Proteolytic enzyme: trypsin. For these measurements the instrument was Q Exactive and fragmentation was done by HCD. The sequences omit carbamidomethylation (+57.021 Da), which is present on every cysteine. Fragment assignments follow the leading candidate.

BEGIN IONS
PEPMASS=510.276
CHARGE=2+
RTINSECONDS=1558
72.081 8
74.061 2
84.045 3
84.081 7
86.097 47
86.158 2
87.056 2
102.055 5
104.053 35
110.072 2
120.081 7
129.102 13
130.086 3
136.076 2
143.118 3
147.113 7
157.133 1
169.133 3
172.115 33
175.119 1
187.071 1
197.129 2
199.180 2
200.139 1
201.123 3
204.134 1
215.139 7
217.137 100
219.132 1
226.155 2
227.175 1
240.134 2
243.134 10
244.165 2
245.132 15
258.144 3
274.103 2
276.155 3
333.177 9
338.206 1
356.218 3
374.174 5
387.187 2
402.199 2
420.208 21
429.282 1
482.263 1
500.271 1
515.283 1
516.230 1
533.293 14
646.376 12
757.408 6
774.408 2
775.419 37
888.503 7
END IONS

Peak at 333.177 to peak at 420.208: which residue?
Spacing 87.031 -> serine (S), residue mass 87.032.

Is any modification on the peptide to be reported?
None.

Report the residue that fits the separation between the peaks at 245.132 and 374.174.
Gap of 129.042 observed, consistent with residue mass 129.043 for glutamate (E).

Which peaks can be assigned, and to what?
147.113 (y1+ +K), 276.155 (y2+ +E), 333.177 (y3+ +G), 420.208 (y4+ +S), 533.293 (y5+ +I), 646.376 (y6+ +I), 775.419 (y7+ +E), 888.503 (y8+ +I), 245.132 (b2+ +MI), 374.174 (b3+ +E), 129.102 (y1-H2O+), 130.086 (y1-NH3+), 258.144 (y2-H2O+), 402.199 (y4-H2O+), 515.283 (y5-H2O+), 757.408 (y7-H2O+), 217.137 (a2+), 187.071 (int(GE)), 199.180 (int(II-CO)), 201.123 (int(IS)), 215.139 (int(IE-CO)), 227.175 (int(II)), 243.134 (int(IE)), 274.103 (int(SGE)), 338.206 (int(IEI-H2O)), 356.218 (int(IEI)), 387.187 (int(ISGE)), 84.045 (Imm-E-H2O), 84.081 (Imm-K-NH3), 86.097 (Imm-L/I), 102.055 (Imm-E), 104.053 (Imm-M)

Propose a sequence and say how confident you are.
MIEIISGEK
P(correct): 99%

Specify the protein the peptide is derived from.
Twitching motility protein PilT (ROSINTL182_08258, C7GEA6), residues 3 to 11; the same sequence is also encoded elsewhere (other genes: 1).

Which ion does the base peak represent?
m/z 217.137 is assigned as a2+, that is, the first 2 residues (MI), charge 1+, minus CO.